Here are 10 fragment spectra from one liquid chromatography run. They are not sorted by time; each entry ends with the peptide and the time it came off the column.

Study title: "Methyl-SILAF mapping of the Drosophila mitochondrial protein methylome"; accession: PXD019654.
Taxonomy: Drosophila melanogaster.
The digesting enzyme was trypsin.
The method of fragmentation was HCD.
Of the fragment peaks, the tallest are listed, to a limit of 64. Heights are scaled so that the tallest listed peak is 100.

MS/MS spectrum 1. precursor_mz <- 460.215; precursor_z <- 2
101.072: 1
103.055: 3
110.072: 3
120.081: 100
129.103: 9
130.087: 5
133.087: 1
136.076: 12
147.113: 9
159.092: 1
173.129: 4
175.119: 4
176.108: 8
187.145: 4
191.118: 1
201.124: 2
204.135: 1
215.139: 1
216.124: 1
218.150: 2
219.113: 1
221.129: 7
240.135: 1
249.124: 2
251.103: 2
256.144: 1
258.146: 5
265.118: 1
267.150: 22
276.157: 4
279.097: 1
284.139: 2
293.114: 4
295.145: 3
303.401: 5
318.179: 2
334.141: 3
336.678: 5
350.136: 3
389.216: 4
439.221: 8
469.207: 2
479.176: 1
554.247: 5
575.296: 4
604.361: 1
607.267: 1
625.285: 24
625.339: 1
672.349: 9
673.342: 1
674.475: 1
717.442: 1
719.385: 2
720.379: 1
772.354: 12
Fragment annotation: 120.081 -> F immonium, 625.285 -> y5, 267.150 -> a2, 772.354 -> y6, 136.076 -> Y immonium, 129.103 -> y1-H2O, 147.113 -> y1, 439.221 -> y3, 258.146 -> y2-H2O, 130.087 -> y1-NH3, 554.247 -> y4, 276.157 -> y2, 293.114 -> YE internal, 350.136 -> ADY internal, 295.145 -> b2, 334.141 -> FAD internal, 251.103 -> DY-CO internal, 279.097 -> DY internal, 219.113 -> FA internal, 191.118 -> FA-CO internal, 479.176 -> ADYE internal, 265.118 -> YE-CO internal
Rank 1: FFADYEK
Est. probability: 99%
Elution time: 77.2 minutes

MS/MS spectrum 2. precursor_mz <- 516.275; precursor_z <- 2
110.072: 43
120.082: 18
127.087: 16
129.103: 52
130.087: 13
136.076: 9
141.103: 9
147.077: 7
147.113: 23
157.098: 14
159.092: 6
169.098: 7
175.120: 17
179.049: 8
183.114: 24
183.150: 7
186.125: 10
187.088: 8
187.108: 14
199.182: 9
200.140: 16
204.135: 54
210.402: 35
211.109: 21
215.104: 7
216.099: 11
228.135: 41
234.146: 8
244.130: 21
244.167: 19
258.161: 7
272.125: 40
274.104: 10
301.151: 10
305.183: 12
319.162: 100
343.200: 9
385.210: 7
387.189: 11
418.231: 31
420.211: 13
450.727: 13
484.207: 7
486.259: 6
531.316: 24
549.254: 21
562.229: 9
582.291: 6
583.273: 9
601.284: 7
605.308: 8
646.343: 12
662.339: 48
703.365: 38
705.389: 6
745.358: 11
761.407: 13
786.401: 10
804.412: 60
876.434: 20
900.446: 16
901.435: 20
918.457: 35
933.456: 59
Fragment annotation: 319.162 -> y3, 804.412 -> y8, 204.135 -> y2, 129.103 -> y1-H2O, 228.135 -> b2, 272.125 -> VN[Deamidated]G internal, 703.365 -> y7, 918.457 -> y9, 418.231 -> y4, 531.316 -> y5, 147.113 -> y1, 211.109 -> b2-NH3, 901.435 -> y9-NH3, 200.140 -> a2, 900.446 -> y9-H2O, 187.108 -> y2-NH3, 450.727 -> y9-H2O++, 130.087 -> y1-NH3, 646.343 -> y6, 387.189 -> TGDL internal, 216.099 -> NT internal, 274.104 -> TGD internal, 786.401 -> y8-H2O, 301.151 -> y3-H2O, 186.125 -> y2-H2O, 385.210 -> GDLV internal, 484.207 -> b5-NH3, 215.104 -> VN[Deamidated] internal
Rank 1: INTGDLVN[Deamidated]GK
Est. probability: 99%
Elution time: 67.7 minutes

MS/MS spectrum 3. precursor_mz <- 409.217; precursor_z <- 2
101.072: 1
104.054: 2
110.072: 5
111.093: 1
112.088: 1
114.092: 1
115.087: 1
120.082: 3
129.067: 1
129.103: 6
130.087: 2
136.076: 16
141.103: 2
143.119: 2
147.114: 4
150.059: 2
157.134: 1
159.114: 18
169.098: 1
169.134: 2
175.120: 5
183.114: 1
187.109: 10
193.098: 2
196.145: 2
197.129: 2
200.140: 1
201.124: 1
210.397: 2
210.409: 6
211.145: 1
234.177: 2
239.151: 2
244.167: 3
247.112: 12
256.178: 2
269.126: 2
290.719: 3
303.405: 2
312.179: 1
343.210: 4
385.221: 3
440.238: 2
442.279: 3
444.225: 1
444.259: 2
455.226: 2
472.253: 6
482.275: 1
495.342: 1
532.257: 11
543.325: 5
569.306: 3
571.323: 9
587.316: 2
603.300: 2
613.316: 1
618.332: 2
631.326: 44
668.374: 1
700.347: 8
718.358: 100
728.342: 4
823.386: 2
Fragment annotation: 718.358 -> y6, 631.326 -> y5, 159.114 -> a2, 247.112 -> y2, 532.257 -> y4, 187.109 -> b2, 571.323 -> b5, 700.347 -> y6-H2O, 472.253 -> SVRE internal, 543.325 -> a5, 343.210 -> SVR internal, 385.221 -> VRE internal, 442.279 -> b4, 150.059 -> y1, 256.178 -> VR internal, 104.054 -> M immonium, 482.275 -> VREP internal, 613.316 -> y5-H2O, 112.088 -> R-NH3 immonium, 668.374 -> b6, 169.098 -> b2-H2O
Rank 1: VSVREPM
Est. probability: 99%
Elution time: 63.3 minutes

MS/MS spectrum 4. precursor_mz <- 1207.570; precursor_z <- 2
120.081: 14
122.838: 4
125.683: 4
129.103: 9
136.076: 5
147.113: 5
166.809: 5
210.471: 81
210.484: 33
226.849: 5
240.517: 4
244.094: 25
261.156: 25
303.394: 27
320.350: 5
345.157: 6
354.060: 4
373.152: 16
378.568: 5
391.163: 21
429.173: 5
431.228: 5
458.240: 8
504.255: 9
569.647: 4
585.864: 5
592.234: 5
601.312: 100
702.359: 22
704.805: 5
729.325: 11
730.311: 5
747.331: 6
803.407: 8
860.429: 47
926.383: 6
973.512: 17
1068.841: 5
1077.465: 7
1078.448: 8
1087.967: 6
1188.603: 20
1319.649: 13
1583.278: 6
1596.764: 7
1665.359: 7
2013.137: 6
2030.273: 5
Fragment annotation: 601.312 -> y6, 860.429 -> y9, 244.094 -> b2, 261.156 -> y3, 702.359 -> y7, 391.163 -> b3, 1188.603 -> y12, 973.512 -> y10, 373.152 -> b3-H2O, 120.081 -> F immonium, 1319.649 -> y13, 729.325 -> b6-H2O, 129.103 -> y1-H2O, 803.407 -> y8, 1078.448 -> b9-NH3, 1596.764 -> y15, 1077.465 -> b9-H2O, 747.331 -> b6, 147.113 -> y1, 730.311 -> b6-NH3, 136.076 -> Y immonium, 429.173 -> NEAN internal
Rank 1: ENFINEANYMSQIGTTPGWGGK
Est. probability: 99%
Elution time: 125.4 minutes

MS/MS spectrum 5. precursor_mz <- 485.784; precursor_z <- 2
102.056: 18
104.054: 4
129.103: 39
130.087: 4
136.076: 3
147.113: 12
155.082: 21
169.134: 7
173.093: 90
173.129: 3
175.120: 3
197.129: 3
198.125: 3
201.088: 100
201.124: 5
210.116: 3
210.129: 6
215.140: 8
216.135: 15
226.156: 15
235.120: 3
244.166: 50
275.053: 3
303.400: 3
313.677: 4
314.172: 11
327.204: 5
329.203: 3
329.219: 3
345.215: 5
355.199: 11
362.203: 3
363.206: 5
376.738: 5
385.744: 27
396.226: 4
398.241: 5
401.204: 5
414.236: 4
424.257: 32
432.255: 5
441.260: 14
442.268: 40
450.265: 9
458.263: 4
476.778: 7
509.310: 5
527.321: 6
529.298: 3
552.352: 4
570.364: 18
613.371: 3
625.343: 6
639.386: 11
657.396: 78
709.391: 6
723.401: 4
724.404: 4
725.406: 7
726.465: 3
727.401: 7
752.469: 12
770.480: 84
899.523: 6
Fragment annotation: 201.088 -> b2, 173.093 -> a2, 770.480 -> y7, 657.396 -> y6, 244.166 -> y2, 442.268 -> y4, 129.103 -> y1-H2O, 424.257 -> y4-H2O, 385.744 -> y7++, 102.056 -> E immonium, 570.364 -> y5, 216.135 -> SK internal, 226.156 -> y2-H2O, 441.260 -> y8-H2O++, 752.469 -> y7-H2O, 147.113 -> y1, 355.199 -> b7-H2O++, 314.172 -> b3, 639.386 -> y6-H2O, 450.265 -> y8++, 727.401 -> b7, 476.778 -> p-H2O++, 899.523 -> y8, 709.391 -> b7-H2O, 201.124 -> LS internal, 376.738 -> y7-H2O++, 401.204 -> b4, 327.204 -> y3-H2O, 345.215 -> y3, 414.236 -> SKPT internal, 552.352 -> y5-H2O, 458.263 -> ELSK internal, 130.087 -> y1-NH3, 313.677 -> b6++, 198.125 -> SK-H2O internal, 329.219 -> LSK internal, 173.129 -> LS-CO internal, 329.203 -> y6++, 529.298 -> b5
Rank 1: AELSKPTPK
Est. probability: 99%
Elution time: 60.5 minutes

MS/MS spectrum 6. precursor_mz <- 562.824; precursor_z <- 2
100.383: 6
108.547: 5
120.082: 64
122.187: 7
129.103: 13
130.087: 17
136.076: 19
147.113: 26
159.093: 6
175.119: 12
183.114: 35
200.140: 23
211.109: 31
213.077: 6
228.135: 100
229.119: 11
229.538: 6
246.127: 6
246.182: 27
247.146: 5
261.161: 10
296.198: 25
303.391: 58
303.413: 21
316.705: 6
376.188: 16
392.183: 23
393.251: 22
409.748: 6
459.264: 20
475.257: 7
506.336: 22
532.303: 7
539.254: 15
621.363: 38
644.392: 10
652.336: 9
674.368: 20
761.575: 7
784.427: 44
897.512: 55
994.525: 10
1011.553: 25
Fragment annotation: 228.135 -> b2, 120.082 -> F immonium, 897.512 -> y7, 784.427 -> y6, 621.363 -> y5, 211.109 -> b2-NH3, 246.182 -> y2, 147.113 -> y1, 1011.553 -> y8, 392.183 -> LYD internal, 200.140 -> a2, 506.336 -> y4, 393.251 -> y3, 136.076 -> Y immonium, 130.087 -> y1-NH3, 376.188 -> DLF internal, 539.254 -> YDLF internal, 129.103 -> y1-H2O, 229.119 -> DL internal, 994.525 -> y8-NH3, 261.161 -> LF internal, 475.257 -> DLFV internal, 247.146 -> FV internal
Rank 1: LNLYDLFVK
Est. probability: 99%
Elution time: 138.1 minutes

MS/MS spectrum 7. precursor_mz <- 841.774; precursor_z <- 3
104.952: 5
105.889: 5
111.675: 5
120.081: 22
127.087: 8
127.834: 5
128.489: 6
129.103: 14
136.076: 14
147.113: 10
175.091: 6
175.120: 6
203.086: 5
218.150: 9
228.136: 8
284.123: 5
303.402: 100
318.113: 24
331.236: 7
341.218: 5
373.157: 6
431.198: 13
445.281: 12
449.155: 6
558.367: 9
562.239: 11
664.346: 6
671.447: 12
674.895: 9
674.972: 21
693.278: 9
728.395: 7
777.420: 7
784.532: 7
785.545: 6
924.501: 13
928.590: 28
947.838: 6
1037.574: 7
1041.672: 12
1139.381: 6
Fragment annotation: 928.590 -> y9, 318.113 -> b3, 129.103 -> y1-H2O, 1041.672 -> y10, 445.281 -> y4, 671.447 -> y6, 562.239 -> b5, 147.113 -> y1, 558.367 -> y5, 693.278 -> b6, 218.150 -> y2, 784.532 -> y7, 331.236 -> y3, 175.091 -> a2, 449.155 -> b4, 341.218 -> LLN internal, 203.086 -> b2
Rank 1: AMDMLMGGVDTTSTAISGILLNLAK
Est. probability: 99%
Elution time: 147.3 minutes

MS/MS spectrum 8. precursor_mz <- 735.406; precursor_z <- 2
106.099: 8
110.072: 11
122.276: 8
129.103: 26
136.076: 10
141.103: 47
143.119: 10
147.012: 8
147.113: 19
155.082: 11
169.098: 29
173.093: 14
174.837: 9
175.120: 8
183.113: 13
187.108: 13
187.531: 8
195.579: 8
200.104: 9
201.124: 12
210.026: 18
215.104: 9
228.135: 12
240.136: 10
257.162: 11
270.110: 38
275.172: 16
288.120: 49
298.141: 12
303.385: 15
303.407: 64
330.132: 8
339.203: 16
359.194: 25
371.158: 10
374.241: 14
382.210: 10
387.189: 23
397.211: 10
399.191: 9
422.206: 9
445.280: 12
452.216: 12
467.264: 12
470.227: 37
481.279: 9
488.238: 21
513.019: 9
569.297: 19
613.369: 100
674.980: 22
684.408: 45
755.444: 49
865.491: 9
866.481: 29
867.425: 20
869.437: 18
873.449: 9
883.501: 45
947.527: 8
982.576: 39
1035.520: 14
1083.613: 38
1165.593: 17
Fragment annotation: 613.369 -> y6, 288.120 -> b3, 755.444 -> y8, 141.103 -> AP-CO internal, 883.501 -> y9, 684.408 -> y7, 982.576 -> y10, 270.110 -> b3-H2O, 1083.613 -> y11, 470.227 -> b5-H2O, 866.481 -> y9-NH3, 169.098 -> AP internal, 129.103 -> y1-H2O, 359.194 -> a4, 387.189 -> b4, 488.238 -> b5, 147.113 -> y1, 569.297 -> b6-H2O, 275.172 -> y2, 339.203 -> PAAV internal, 173.093 -> b2, 374.241 -> y3, 187.108 -> DV-CO internal, 183.113 -> VT-H2O internal, 201.124 -> VT internal, 467.264 -> PAAVQ internal, 445.280 -> y4, 228.135 -> VQ internal, 155.082 -> b2-H2O, 257.162 -> y2-H2O, 240.136 -> AAP internal, 215.104 -> DV internal, 200.104 -> QA internal
Rank 1: ATDVTVQAAPAAVQK
Est. probability: 99%
Elution time: 66.0 minutes

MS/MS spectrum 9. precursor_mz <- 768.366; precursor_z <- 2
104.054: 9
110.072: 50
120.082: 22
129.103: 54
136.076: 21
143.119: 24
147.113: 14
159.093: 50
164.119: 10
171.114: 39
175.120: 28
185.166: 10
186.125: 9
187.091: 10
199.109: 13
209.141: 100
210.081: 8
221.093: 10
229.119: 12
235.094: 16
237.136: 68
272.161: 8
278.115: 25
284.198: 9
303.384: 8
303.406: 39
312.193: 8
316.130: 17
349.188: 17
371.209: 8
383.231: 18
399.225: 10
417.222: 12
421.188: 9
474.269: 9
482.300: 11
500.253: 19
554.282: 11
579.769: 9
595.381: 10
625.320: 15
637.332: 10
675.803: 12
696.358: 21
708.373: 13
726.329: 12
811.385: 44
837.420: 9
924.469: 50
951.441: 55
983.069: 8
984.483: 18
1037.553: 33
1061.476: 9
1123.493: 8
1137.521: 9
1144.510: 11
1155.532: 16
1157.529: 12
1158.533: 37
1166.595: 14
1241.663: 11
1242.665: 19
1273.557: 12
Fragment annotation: 951.441 -> y8, 129.103 -> y1-H2O, 159.093 -> W immonium, 171.114 -> b2, 143.119 -> a2, 120.082 -> F immonium, 147.113 -> y1, 726.329 -> y6, 399.225 -> b4, 284.198 -> b3, 1137.521 -> y9, 421.188 -> y3
Rank 1: AVLDWPQGTFC[Carbamidomethyl]NK
Est. probability: 90%
Elution time: 110.0 minutes

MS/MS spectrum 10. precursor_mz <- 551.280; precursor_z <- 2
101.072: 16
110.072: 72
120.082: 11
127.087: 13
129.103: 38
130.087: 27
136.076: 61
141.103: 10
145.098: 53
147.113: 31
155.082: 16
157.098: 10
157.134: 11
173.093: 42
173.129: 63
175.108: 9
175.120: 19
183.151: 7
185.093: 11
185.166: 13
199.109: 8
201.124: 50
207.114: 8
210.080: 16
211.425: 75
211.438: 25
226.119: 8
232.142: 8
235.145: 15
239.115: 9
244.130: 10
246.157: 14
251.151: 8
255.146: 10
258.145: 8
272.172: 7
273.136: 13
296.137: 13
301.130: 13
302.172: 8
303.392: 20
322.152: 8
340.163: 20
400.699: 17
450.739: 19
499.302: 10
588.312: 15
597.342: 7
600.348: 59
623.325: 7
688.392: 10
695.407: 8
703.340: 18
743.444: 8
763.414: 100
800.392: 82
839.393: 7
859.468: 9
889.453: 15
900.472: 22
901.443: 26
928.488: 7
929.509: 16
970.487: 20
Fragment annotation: 800.392 -> y7, 173.129 -> a2, 201.124 -> b2, 901.443 -> y8, 175.120 -> y1, 703.340 -> y6, 400.699 -> y7++, 588.312 -> y5, 232.142 -> y2, 302.172 -> b3
Rank 1: SITPDENLGR
Est. probability: 99%
Elution time: 66.2 minutes